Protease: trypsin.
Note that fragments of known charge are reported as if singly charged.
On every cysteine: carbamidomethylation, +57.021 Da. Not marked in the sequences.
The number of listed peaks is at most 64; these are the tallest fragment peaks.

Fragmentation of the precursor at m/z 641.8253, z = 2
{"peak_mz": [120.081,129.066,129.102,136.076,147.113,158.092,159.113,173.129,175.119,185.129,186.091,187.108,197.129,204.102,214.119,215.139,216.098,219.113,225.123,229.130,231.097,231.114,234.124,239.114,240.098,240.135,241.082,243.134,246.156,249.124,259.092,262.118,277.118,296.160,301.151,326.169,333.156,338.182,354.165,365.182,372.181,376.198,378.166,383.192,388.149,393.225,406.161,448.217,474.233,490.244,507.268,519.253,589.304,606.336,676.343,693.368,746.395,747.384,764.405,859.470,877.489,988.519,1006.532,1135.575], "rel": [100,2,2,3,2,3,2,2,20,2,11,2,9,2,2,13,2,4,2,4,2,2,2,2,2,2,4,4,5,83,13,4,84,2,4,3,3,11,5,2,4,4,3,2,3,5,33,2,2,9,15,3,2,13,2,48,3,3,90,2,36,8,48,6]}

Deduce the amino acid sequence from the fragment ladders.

The precursor ion at m/z 641.8253 carries charge 2+, so its neutral mass is 1281.636 Da.

y series, reading in from the C-terminus, initial value water plus a proton (19.018):
y1 175.119: +156.101 = R
y2 246.156: +71.037 = A
y3 393.225: +147.069 = F
y4 507.268: +114.043 = N
y5 606.336: +99.068 = V
y6 693.368: +87.032 = S
y7 764.405: +71.037 = A
y8 877.489: +113.084 = L/I
y9 1006.532: +129.043 = E
y10 1135.575: +129.043 = E
Subtract the last y ion from the whole peptide (MH+): 147.07 = F

Stepping through the b ions from the N-terminus, beginning from a proton (1.007):
b2 277.118: +276.111 = perhaps E + F (order unknown)
b3 406.161: +129.043 = E

Peptide match FEEIASVNFAR; calc. mass 1281.635 Da. The masses do not tell L from I, so that choice is not read from the ladders.

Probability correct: 99%
What each peak is: Imm-F = 120.081; y7 = 764.405; b2 = 277.118; a2 = 249.124; y9 = 1006.532; y6 = 693.368; y8 = 877.489; b3 = 406.161; y1 = 175.119; y4 = 507.268; EE internal = 259.092; y5 = 606.336; EI-CO internal = 215.139; y6-H2O^2 = 338.182; y4-NH3 = 490.244; y9-H2O = 988.519; y10 = 1135.575; y3 = 393.225; y2 = 246.156; NF internal = 262.118; EE-H2O internal = 241.082; y3-NH3 = 376.198; y2-NH3 = 229.130; EI internal = 243.134; FA internal = 219.113; SVN internal = 301.151; y7-NH3 = 747.384; y1-NH3 = 158.092; y7-H2O = 746.395; b3-H2O = 388.149; a3 = 378.166; NFA internal = 333.156; IA internal = 185.129; NF-CO internal = 234.124; y6-NH3 = 676.343; SVNF internal = 448.217; EI-H2O internal = 225.123; VN internal = 214.119; EE-CO internal = 231.097; SV-CO internal = 159.113; SV internal = 187.108; y5-NH3 = 589.304